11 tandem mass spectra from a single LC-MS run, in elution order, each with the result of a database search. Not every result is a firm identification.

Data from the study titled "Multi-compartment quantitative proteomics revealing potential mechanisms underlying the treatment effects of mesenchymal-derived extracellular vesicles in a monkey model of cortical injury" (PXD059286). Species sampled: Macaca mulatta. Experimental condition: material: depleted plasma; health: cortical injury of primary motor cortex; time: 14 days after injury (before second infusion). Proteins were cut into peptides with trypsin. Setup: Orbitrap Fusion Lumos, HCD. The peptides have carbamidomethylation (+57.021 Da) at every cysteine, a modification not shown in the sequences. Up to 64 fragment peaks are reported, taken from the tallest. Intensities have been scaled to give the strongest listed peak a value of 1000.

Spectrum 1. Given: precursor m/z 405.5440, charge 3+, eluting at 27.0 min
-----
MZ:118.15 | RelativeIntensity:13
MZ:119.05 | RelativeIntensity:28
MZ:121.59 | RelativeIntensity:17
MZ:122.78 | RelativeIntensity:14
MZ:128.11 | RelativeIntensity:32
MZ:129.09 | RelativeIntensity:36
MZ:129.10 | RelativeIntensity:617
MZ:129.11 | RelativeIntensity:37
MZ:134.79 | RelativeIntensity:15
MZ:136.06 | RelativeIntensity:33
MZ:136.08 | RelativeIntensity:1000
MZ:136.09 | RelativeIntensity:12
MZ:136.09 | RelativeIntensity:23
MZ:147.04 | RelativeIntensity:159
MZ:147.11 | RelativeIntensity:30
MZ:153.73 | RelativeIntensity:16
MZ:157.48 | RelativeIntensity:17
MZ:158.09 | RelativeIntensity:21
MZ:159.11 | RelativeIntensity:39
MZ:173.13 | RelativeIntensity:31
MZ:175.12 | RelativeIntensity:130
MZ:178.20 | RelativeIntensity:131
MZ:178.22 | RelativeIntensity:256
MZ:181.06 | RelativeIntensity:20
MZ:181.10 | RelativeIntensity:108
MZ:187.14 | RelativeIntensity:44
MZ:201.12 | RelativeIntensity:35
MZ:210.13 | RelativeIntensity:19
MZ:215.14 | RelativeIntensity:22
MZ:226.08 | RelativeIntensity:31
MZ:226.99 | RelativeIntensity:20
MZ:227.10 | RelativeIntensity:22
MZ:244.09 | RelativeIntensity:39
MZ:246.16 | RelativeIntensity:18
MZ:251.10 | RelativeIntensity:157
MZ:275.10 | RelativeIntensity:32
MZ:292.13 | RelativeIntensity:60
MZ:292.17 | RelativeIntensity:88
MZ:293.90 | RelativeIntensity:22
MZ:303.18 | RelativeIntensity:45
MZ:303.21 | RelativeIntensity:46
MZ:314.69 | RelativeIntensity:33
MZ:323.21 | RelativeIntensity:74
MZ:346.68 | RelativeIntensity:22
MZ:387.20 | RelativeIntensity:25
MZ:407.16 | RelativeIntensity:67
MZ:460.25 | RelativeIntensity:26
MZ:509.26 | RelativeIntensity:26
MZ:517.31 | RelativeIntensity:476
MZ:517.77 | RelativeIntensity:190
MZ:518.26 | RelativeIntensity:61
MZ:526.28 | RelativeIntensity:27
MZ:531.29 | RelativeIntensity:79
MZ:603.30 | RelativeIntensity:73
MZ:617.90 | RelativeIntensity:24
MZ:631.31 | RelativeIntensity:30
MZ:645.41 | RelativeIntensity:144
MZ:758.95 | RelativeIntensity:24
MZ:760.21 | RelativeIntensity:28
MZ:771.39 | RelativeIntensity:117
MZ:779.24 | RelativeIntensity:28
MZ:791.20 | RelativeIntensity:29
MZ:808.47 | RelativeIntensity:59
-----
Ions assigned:
y1 +R: 175.12
y2 +Q: 303.18
y4 +IT: 517.31
y5 +K: 645.41
y5^2+: 323.21
y6 +Y: 808.47
y8^2+ +QD: 526.28
b2 +YQ: 292.13
b3 +D: 407.16
y1-17: 158.09
y3-17: 387.20
y5-17^2+: 314.69
y8-17^2+: 517.77
b2-17: 275.10
int IT-28: 187.14
int IT: 215.14
int QD: 244.09
int YK: 292.17
imm R: 129.11
imm Y: 136.08
Best candidate: YQDYKITQR, 0.99

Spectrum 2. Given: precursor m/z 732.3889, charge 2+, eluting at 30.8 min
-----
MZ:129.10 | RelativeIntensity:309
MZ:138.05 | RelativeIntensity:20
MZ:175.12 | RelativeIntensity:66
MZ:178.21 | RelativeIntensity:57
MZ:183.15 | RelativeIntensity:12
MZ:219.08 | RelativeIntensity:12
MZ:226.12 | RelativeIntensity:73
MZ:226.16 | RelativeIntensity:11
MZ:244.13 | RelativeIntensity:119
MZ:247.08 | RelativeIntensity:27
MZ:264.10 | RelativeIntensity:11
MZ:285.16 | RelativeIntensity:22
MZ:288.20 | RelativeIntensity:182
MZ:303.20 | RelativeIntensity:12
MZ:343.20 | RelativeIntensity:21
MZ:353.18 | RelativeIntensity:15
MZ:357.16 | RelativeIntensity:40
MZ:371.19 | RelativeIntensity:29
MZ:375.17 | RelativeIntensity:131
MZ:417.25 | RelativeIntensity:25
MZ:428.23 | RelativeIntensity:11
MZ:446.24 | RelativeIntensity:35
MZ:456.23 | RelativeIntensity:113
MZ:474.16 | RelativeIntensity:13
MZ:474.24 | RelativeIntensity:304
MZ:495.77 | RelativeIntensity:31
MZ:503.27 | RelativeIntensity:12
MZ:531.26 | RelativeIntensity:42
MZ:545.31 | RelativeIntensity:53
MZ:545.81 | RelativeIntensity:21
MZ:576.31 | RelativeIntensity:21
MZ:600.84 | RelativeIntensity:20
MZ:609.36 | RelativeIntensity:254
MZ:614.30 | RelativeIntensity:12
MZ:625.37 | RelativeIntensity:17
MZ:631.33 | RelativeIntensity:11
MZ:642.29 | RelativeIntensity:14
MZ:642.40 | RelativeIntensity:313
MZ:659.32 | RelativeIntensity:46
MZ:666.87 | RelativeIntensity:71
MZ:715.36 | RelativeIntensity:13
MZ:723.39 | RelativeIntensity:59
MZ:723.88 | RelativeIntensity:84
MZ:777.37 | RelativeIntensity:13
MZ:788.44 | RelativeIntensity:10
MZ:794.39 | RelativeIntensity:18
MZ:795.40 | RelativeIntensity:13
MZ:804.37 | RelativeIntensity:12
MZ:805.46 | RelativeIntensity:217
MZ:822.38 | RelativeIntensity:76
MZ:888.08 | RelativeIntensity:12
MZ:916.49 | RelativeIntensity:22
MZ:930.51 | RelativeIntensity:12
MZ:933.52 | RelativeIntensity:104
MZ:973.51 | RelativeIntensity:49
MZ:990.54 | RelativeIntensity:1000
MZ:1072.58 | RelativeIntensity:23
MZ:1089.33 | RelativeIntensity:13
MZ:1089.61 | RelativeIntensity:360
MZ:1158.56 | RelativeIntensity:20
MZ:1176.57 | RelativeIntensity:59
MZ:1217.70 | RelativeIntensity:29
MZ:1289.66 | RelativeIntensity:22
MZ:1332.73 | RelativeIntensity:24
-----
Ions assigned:
y1 +R: 175.12
y2 +L: 288.20
y3 +E: 417.25
y5 +PK: 642.40
y6 +Y: 805.46
y7 +Q: 933.52
y8 +G: 990.54
y8^2+: 495.77
y9 +V: 1089.61
y9^2+: 545.31
y10 +K: 1217.70
y10^2+: 609.36
y11 +D: 1332.73
y11^2+: 666.87
b2 +MD: 247.08
b3 +K: 375.17
b4 +V: 474.24
b5 +G: 531.26
b6 +Q: 659.32
b7 +Y: 822.38
b10 +PKE: 1176.57
b11 +L: 1289.66
y5-17: 625.37
y7-17: 916.49
y8-17: 973.51
y9-17: 1072.58
y10-17^2+: 600.84
b3-18: 357.16
b4-18: 456.23
b6-17: 642.29
b7-18: 804.37
b10-18: 1158.56
a2: 219.08
a4: 446.24
a7: 794.39
precursor-18^2+: 723.39
precursor-17^2+: 723.88
int PK: 226.16
int DK: 244.13
int VGQ: 285.16
int DKV: 343.20
Best candidate: MDKVGQYPKELR, 0.99

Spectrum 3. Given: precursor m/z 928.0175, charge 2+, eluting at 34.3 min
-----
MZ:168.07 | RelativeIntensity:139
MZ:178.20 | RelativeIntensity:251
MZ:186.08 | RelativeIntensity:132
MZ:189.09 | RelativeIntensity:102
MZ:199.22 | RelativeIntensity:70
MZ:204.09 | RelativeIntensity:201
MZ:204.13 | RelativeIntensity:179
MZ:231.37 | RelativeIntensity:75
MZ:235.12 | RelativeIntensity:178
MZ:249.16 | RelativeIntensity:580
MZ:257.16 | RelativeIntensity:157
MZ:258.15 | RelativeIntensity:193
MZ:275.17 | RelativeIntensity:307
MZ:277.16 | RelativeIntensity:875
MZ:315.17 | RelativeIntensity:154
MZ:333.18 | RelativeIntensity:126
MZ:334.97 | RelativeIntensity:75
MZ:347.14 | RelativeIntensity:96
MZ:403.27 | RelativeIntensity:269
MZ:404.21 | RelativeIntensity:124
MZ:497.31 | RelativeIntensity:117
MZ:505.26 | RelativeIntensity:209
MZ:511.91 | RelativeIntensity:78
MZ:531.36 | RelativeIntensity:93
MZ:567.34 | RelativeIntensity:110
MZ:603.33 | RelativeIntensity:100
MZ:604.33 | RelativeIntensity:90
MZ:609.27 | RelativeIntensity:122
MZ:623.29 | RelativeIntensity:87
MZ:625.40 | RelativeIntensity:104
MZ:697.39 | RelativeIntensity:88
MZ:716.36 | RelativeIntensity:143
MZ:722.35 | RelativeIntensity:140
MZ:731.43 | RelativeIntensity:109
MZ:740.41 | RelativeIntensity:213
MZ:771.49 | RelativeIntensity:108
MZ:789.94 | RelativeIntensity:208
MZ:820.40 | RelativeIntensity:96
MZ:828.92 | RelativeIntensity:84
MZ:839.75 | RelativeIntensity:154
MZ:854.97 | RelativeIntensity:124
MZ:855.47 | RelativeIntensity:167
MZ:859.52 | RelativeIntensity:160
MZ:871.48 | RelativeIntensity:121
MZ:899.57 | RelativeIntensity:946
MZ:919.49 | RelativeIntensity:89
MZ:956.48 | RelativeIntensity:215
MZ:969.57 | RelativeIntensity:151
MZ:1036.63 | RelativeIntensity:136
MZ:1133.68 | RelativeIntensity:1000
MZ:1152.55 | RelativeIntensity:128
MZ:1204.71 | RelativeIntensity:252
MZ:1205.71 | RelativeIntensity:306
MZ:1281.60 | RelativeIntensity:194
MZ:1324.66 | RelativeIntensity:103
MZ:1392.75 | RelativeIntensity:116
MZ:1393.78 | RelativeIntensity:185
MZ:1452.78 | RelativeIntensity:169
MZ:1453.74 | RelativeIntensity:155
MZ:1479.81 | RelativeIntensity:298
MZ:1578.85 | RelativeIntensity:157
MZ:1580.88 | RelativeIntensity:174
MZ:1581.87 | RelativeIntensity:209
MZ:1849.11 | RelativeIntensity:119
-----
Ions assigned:
y2 +QK: 275.17
y3 +K: 403.27
y4 +K: 531.36
y8: 899.57
y9 +H: 1036.63
y10 +P: 1133.68
y10^2+: 567.34
y11 +A: 1204.71
y13 +GM: 1392.75
y14 +S: 1479.81
y14^2+: 740.41
y15 +V: 1578.85
y15^2+: 789.94
y16^2+ +Y: 871.48
b2 +IY: 277.16
b7: 722.35
b9 +PH: 956.48
b13: 1324.66
b14 +K: 1452.78
b15 +K: 1580.88
b16^2+ +Q: 854.97
y2-18: 257.16
y2-17: 258.15
a2: 249.16
precursor-17^2+: 919.49
int PH: 235.12
int SGMA: 347.14
int PSLAKK: 625.40
b16^2+ isotope: 855.47
y11 isotope: 1205.71
b15 isotope: 1581.87
Best candidate: IYVSGMAPHPSLAKKQK, 0.99

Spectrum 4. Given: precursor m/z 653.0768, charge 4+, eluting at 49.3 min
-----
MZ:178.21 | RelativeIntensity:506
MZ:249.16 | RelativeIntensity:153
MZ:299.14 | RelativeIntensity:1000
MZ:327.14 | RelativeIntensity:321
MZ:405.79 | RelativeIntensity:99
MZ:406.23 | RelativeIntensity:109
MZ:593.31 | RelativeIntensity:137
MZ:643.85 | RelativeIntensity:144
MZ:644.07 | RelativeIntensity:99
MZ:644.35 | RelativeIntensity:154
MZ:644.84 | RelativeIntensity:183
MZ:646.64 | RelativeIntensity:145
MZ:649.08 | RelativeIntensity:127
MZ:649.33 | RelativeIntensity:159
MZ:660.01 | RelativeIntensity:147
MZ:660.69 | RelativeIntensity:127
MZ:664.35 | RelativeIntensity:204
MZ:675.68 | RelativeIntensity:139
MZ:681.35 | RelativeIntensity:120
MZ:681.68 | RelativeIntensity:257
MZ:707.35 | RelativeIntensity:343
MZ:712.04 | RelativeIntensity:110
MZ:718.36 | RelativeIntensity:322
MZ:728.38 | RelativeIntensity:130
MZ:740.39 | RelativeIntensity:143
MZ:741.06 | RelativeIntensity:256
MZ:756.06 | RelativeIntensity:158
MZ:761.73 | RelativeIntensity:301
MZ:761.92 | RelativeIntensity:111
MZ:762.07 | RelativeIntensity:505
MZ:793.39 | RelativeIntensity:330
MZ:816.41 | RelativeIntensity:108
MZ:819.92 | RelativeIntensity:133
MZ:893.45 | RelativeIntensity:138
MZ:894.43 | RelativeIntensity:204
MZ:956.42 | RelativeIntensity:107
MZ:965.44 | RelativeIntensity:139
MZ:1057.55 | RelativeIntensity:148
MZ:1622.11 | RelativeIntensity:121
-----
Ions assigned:
y5: 593.31
y6 +A: 664.35
y7 +E: 793.39
y8 +T: 894.43
y13^2+: 707.35
y15^2+ +PK: 819.92
y16^2+ +M(ox): 893.45
y19^3+ +GAK: 681.35
y21^3+ +LQ: 761.73
b2 +YY: 327.14
b17^3+: 649.33
a2: 299.14
y19^3+ isotope: 681.68
y21^3+ isotope: 762.07
Best candidate: YYLQGAKM(ox)PKPGLDHTEASFSPR, 0.90

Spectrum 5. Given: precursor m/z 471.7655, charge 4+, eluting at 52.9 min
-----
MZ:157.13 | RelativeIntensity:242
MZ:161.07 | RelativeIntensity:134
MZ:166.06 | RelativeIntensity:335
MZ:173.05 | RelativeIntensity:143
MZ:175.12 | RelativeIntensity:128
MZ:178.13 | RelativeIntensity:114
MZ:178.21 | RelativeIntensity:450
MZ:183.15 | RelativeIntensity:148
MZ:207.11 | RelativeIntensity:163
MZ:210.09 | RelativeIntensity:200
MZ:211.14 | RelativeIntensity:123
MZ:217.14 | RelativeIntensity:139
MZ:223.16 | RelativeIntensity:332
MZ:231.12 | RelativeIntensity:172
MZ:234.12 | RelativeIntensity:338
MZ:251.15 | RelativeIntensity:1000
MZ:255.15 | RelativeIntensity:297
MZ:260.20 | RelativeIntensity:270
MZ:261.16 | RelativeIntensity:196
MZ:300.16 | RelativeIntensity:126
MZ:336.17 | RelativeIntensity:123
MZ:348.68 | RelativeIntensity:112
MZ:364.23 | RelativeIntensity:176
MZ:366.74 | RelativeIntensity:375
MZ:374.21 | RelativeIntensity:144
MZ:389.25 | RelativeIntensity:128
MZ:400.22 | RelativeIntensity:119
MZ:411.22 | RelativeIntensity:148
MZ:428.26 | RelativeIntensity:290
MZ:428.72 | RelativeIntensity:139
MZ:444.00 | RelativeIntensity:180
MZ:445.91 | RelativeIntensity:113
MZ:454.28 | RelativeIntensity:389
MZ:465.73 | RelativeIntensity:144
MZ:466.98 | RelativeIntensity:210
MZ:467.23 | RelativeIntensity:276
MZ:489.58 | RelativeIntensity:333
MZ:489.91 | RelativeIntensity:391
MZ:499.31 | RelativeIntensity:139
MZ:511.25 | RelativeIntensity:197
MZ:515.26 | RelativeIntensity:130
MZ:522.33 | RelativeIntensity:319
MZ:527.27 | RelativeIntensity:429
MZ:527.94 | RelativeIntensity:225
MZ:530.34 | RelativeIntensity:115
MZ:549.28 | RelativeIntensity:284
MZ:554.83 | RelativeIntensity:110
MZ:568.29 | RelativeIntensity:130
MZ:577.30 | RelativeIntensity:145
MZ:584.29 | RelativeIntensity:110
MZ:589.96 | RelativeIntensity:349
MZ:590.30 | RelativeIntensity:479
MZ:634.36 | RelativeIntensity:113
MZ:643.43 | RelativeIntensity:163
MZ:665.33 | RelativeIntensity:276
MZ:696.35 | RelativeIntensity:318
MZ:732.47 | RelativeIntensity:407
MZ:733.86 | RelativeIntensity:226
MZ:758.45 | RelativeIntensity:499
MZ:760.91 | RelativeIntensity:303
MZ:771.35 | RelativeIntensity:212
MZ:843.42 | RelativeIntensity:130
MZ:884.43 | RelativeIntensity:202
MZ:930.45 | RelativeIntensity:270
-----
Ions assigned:
y2 +LK: 260.20
y4 +YV: 522.33
y6 +PL: 732.47
y6^2+: 366.74
y8^2+ +KH: 499.31
y13^2+: 760.91
b2 +IH: 251.15
b3 +I: 364.23
y9-18^2+: 554.83
b6-18: 577.30
a2: 223.16
int PLY: 374.21
Best candidate: IHIGSSYEKHPLYVLK, 0.90

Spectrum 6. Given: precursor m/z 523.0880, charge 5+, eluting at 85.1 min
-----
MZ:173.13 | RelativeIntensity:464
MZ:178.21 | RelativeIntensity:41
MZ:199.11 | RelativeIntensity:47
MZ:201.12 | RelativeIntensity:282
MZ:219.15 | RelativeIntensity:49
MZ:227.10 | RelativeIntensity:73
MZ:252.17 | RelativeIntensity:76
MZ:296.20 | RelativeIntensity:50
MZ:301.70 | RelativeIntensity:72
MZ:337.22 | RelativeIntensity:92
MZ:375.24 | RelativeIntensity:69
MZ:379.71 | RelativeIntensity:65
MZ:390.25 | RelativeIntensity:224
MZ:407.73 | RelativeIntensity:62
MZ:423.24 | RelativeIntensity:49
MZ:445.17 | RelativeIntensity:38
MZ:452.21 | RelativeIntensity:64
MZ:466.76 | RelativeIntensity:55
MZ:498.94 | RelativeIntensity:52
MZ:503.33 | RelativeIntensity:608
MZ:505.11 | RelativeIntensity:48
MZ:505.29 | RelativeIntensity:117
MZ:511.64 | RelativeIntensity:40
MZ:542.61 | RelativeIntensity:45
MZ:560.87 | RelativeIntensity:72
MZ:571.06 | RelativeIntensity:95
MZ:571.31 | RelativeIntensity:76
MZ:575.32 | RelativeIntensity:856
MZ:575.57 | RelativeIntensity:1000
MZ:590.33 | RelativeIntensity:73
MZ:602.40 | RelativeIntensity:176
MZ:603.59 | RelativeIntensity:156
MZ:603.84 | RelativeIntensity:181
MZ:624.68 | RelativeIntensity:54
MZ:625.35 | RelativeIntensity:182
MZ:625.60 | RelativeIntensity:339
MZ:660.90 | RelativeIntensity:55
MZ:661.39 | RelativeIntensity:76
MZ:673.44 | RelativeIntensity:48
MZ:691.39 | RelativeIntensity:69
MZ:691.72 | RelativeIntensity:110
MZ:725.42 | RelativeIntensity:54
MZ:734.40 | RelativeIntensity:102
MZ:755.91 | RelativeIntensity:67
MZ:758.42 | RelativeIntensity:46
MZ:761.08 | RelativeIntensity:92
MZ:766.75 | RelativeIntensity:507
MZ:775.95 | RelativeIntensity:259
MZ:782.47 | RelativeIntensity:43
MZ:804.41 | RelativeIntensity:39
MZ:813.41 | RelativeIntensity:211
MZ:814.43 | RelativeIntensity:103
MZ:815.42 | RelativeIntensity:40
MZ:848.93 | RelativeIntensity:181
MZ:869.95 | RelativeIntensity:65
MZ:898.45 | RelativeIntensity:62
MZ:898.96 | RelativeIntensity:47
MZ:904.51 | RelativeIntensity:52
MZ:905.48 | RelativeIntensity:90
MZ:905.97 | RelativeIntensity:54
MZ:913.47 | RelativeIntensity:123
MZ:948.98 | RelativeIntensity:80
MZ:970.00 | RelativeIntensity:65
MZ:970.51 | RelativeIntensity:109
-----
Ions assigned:
y7: 782.47
y10^2+ +PLK: 560.87
y12^2+ +EA: 660.90
y13^2+ +E: 725.42
y14^2+ +T: 775.95
y17^2+ +SGI: 904.51
y9-18^2+: 503.33
a2: 219.15
Best candidate: VFSNGADLSGITEEAPLKLSKAVHK, 0.90

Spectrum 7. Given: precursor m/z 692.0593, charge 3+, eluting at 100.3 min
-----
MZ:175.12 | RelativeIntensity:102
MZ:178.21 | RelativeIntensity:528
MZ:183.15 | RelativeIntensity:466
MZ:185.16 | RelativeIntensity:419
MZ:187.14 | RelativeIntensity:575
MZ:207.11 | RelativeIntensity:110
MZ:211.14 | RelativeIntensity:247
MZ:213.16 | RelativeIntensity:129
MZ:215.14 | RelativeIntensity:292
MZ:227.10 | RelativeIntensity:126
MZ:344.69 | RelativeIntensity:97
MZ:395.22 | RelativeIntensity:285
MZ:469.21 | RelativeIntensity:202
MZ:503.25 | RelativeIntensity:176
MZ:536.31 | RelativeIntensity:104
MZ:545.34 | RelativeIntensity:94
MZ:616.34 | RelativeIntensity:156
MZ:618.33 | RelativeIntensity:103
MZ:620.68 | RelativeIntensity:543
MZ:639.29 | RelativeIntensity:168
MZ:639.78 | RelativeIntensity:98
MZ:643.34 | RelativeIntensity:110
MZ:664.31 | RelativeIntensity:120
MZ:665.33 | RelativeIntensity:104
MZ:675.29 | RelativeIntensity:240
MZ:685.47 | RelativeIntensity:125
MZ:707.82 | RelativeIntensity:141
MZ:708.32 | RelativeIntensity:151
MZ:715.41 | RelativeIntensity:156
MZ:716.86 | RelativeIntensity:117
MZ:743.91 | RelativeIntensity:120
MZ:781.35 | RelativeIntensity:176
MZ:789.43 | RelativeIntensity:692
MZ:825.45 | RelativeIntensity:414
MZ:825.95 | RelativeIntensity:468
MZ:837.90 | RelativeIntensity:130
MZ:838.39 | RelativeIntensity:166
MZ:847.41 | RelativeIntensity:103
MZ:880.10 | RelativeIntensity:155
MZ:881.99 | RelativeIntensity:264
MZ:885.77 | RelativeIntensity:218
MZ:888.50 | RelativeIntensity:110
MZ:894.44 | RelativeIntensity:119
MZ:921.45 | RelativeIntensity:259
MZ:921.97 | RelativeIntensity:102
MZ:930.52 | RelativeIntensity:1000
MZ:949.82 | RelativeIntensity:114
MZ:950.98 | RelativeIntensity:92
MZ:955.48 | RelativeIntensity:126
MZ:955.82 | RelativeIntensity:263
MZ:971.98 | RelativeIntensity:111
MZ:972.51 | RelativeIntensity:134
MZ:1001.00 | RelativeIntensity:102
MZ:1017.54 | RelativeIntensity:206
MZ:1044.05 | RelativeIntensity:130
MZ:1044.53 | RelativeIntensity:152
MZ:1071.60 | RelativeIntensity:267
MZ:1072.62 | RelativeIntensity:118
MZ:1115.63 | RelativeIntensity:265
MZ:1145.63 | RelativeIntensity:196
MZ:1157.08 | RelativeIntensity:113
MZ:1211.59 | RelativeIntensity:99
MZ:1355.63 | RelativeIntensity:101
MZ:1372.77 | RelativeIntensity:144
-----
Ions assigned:
y7: 789.43
y7^2+: 395.22
y8 +V: 888.50
y9 +E: 1017.54
y10 +K: 1145.63
y14^2+: 825.45
y15^2+ +L: 881.99
y16^2+ +P: 930.52
y16^3+: 620.68
b2 +LT: 215.14
a2: 187.14
int PLYE: 503.25
int PLYEL: 616.34
y14^2+ isotope: 825.95
Best candidate: LTPLYELVKEVPCASVKK, 0.90

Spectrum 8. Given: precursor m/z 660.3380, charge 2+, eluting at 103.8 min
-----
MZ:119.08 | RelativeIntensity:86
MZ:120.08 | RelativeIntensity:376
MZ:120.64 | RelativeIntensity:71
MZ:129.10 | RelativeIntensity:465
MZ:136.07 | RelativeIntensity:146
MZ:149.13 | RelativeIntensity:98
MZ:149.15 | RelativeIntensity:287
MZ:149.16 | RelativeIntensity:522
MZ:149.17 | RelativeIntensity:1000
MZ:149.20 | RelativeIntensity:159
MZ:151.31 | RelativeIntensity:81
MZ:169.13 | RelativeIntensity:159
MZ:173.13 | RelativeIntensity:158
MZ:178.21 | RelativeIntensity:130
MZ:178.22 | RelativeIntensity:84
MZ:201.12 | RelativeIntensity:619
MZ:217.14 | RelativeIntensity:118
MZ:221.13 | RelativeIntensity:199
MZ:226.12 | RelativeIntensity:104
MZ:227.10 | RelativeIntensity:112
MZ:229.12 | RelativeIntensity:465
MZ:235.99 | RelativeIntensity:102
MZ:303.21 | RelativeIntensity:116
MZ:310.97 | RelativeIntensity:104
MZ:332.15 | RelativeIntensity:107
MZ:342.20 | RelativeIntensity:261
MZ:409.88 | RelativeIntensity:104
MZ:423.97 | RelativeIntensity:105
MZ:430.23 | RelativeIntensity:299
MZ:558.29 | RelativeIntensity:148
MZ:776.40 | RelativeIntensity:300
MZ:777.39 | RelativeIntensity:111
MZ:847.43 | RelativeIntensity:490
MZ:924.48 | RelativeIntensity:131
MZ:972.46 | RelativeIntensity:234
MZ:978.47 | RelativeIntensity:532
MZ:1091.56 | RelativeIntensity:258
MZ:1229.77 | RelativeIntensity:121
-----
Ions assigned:
y4: 430.23
y5 +Q: 558.29
y7 +AF: 776.40
y8 +A: 847.43
y9 +M: 978.47
y10 +L: 1091.56
b2 +DI: 229.12
b3 +L: 342.20
y1-18: 129.10
a2: 201.12
imm F: 120.08
Best candidate: DILMAAFQGPEK, 0.99

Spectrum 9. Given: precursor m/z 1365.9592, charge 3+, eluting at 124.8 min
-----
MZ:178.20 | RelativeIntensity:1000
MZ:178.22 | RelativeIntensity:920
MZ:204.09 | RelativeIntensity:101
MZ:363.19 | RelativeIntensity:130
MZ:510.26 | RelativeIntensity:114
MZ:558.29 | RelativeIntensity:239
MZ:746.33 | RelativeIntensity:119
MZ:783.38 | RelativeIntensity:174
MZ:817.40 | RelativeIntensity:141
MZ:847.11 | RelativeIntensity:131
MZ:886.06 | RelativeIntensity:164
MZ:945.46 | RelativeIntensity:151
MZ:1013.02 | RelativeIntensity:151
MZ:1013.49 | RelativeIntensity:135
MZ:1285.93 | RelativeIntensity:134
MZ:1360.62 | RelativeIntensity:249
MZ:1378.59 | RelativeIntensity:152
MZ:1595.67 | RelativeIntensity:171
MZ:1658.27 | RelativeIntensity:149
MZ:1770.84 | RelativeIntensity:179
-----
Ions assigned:
y3 +ESK: 363.19
y4 +F: 510.26
y6 +CL: 783.38
y11: 1378.59
b5: 558.29
b7 +CV: 817.40
b8 +Q: 945.46
b17^2+: 1013.02
Best candidate: KDKADCVQTLLLDQQHMFGSSVTDCSSNFCLFESK, 0.60

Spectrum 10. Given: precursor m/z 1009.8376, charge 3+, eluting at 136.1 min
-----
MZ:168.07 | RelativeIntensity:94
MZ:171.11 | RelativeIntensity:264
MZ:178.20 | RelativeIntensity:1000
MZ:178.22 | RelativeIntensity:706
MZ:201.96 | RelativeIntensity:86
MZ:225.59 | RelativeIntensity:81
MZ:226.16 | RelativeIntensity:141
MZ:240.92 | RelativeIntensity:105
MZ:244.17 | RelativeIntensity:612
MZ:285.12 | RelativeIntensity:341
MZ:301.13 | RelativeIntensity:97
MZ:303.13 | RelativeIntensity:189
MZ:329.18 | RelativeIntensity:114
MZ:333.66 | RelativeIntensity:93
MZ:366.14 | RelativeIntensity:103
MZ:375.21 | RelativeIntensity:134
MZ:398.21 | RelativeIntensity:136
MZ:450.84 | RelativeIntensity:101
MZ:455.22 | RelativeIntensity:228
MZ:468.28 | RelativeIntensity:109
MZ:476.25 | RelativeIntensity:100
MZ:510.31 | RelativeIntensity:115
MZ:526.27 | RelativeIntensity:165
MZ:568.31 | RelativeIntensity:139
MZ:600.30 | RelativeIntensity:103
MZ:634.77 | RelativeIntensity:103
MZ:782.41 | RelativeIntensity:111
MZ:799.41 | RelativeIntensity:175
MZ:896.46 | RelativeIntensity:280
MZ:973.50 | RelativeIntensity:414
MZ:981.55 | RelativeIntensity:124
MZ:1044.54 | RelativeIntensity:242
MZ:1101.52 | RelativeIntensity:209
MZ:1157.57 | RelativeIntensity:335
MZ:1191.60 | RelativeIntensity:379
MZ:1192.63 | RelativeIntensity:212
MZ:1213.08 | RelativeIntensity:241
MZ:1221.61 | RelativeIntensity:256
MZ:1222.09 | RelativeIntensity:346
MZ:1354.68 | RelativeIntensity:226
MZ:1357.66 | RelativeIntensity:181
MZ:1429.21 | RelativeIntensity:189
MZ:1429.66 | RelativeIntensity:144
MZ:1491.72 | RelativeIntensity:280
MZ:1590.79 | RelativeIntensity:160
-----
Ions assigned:
y2 +PK: 244.17
y3 +M: 375.21
y4 +T: 476.25
y9: 973.50
y10 +A: 1044.54
y11 +F: 1191.60
y12 +Y: 1354.68
y13 +H: 1491.72
y14 +V: 1590.79
y20^2+: 1157.57
y21^2+ +Q: 1221.61
y26^2+: 1429.21
b2 +AV: 171.11
y2-18: 226.16
y21-17^2+: 1213.08
b6-18: 455.22
b7-18: 568.31
int HY: 301.13
int SGGT: 303.13
int GGTI: 329.18
Best candidate: AVSGGTIQIENGYFVHYFAPEGLTTMPK, 0.90

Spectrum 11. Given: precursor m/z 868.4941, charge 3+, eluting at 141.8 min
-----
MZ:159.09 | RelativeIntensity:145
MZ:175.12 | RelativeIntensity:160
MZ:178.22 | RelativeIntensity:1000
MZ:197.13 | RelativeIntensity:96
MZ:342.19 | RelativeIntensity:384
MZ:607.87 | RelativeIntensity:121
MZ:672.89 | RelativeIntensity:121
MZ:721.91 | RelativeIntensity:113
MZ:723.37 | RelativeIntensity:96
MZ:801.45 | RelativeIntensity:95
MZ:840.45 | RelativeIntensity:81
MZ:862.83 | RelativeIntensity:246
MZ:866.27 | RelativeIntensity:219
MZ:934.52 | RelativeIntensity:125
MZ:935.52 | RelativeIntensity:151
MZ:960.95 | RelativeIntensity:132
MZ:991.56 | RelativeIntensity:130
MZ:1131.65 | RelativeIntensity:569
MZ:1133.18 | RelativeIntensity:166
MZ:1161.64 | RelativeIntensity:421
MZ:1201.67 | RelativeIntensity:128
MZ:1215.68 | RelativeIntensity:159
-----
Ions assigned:
y1 +R: 175.12
y10: 1161.64
y19^2+: 1131.65
b3 +ANR: 342.19
b10^2+: 607.87
b12^2+ +EV: 721.91
b16^2+: 934.52
precursor-17^3+: 862.83
int VP: 197.13
Best candidate: ANRPFLVFIREVPLNTIIFMGR, 0.60